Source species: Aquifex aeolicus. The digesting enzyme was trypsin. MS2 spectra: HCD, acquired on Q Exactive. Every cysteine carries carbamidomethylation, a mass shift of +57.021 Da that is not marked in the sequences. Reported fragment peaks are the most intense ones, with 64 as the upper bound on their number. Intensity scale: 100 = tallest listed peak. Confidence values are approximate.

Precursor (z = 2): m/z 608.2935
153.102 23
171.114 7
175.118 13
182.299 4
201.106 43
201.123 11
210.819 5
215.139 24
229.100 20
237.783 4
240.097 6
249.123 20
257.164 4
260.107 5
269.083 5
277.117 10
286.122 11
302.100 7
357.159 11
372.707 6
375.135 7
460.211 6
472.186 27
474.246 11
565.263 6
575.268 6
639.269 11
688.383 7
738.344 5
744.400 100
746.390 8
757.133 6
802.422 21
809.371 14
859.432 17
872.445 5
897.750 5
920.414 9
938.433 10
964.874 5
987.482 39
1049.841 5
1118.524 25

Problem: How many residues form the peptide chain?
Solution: Residues: 12.

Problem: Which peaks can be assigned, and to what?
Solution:
175.12 → y1 +R
744.40 → y7
372.71 → y7^2
859.43 → y8 +D
987.48 → y10 +GA
1118.52 → y11 +M
229.10 → b2 +PM
286.12 → b3 +G
357.16 → b4 +A
472.19 → b5 +D
201.11 → a2
260.11 → int. MGA
375.14 → int. MGAD

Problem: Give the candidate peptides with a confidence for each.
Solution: PMGADPTGQVSR [very high]